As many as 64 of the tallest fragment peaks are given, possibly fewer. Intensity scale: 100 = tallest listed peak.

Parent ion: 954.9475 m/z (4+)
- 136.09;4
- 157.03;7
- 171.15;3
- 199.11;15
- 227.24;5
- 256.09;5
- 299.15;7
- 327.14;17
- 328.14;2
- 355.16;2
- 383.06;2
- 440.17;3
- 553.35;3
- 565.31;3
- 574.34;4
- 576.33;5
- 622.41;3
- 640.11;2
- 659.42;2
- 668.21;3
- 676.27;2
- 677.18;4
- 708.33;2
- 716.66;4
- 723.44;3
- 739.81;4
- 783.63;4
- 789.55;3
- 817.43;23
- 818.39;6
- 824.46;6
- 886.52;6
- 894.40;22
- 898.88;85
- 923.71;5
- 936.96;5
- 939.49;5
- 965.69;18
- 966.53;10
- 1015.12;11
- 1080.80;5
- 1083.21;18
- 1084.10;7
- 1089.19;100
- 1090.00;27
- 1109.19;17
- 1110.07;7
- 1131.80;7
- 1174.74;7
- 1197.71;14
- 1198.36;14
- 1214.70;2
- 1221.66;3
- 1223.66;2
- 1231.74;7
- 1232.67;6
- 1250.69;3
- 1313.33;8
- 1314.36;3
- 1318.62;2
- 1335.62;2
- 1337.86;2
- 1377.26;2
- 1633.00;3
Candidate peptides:
  LIPTGAPGNNEQYNMGMVGTHGLETSHADTFGGSISR [almost certain, 99%]
Mods: none
Chemical formula: C161H250N48O56S2
Error: -0.6 ppm
Share of listed intensity explained: 48%
Bonds covered: 17 of 36
Taxon: Mus musculus
Observed mass: 3815.761 Da
Residues the ladder does not order: P3-A6, P7-E11, N14-M15, H21-G22, L23-S26, H27-A28, G32-R37
Fragment ions:
- 136.09;4 immonium Y
- 157.03;7 y1-H2O
- 171.15;3 n/a
- 199.11;15 a2
- 227.24;5 b2
- 256.09;5 n/a
- 299.15;7 n/a
- 327.14;17 n/a
- 328.14;2 n/a
- 355.16;2 n/a
- 383.06;2 n/a
- 440.17;3 n/a
- 553.35;3 b6
- 565.31;3 n/a
- 574.34;4 y11++
- 576.33;5 y6
- 622.41;3 a7
- 640.11;2 n/a
- 659.42;2 n/a
- 668.21;3 n/a
- 676.27;2 n/a
- 677.18;4 y20+++
- 708.33;2 n/a
- 716.66;4 n/a
- 723.44;3 y7
- 739.81;4 y22+++
- 783.63;4 n/a
- 789.55;3 y15++
- 817.43;23 n/a
- 818.39;6 n/a
- 824.46;6 y8
- 886.52;6 y17++
- 894.40;22 n/a
- 898.88;85 n/a
- 923.71;5 n/a
- 936.96;5 y18++
- 939.49;5 y9
- 965.69;18 y19++
- 966.53;10 n/a
- 1015.12;11 y20++
- 1080.80;5 y21++
- 1083.21;18 b21-H2O++ or y31-H2O+++
- 1084.10;7 n/a
- 1089.19;100 y31+++
- 1090.00;27 n/a
- 1109.19;17 y22++
- 1110.07;7 n/a
- 1131.80;7 n/a
- 1174.74;7 n/a
- 1197.71;14 y35+++
- 1198.36;14 n/a
- 1214.70;2 n/a
- 1221.66;3 n/a
- 1223.66;2 n/a
- 1231.74;7 y24++
- 1232.67;6 n/a
- 1250.69;3 n/a
- 1313.33;8 y25++
- 1314.36;3 n/a
- 1318.62;2 n/a
- 1335.62;2 n/a
- 1337.86;2 n/a
- 1377.26;2 y26++
- 1633.00;3 y31++

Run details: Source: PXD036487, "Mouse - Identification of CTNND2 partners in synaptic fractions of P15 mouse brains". Sample: Mus musculus. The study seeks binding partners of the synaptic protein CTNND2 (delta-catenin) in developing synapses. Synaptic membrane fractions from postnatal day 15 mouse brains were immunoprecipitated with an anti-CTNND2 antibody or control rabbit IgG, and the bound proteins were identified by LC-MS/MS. Sample conditions: strain: Swiss; material: brain synaptic membrane fraction; time: postnatal day 15. The digest was prepared with trypsin. MS instrument: Orbitrap Fusion | fragmentation: HCD. The fragment scans are low resolution (about ±0.5 m/z).